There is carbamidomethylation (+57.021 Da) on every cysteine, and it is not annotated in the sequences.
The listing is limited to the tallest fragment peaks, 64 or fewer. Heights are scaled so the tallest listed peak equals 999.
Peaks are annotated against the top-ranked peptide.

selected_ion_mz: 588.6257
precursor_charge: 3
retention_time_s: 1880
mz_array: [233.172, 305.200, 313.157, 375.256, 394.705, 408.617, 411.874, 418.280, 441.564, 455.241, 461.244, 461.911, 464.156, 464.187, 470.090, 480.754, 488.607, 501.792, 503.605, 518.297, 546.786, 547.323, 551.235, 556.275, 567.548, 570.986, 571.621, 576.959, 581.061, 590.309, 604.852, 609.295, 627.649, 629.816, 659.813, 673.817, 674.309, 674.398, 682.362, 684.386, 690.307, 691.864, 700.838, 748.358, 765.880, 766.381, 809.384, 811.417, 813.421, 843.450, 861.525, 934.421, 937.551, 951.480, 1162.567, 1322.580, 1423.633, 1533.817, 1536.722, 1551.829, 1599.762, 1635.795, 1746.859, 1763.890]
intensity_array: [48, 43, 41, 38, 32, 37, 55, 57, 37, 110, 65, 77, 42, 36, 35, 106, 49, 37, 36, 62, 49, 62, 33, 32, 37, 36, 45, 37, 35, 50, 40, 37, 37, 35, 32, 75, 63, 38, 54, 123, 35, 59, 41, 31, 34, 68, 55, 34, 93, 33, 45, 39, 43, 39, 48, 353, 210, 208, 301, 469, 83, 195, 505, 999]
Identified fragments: 547.323 -> y5, 684.386 -> y6 +H, 813.421 -> y7 +E, 480.754 -> y8²⁺ +F, 1162.567 -> y10 +SD, 1322.580 -> y11 +C, 1423.633 -> y12 +T, 1536.722 -> y13 +L, 1635.795 -> y14 +V, 951.480 -> b8, 609.295 -> b10²⁺ +EH, 673.817 -> b11²⁺ +E, 765.880 -> b13²⁺ +IA, 809.384 -> b14²⁺ +S, 1599.762 -> b14-H2O, 1763.890 -> p
Interpretation: KVLTCSDFEHEIASK, firm
Modified residues: only the fixed ones
Elemental formula: C76H122N20O26S
Monoisotopic mass: 1762.8560 Da
Mass error: -0.4 ppm
Bonds covered: 12 of 14
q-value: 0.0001
Measured neutral mass: 1762.855 Da
Residues the ladder does not order: S6-D7, I12-A13

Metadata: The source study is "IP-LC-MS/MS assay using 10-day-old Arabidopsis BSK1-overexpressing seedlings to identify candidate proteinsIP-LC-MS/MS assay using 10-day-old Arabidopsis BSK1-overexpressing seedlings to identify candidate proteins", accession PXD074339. Derived from Arabidopsis thaliana. The sample: material: seedlings; time: 10 days; extract: anti-GFP immunoprecipitation. Peptides were generated by digestion with trypsin. The measurements used timsTOF Pro as the mass spectrometer and CID for fragmentation.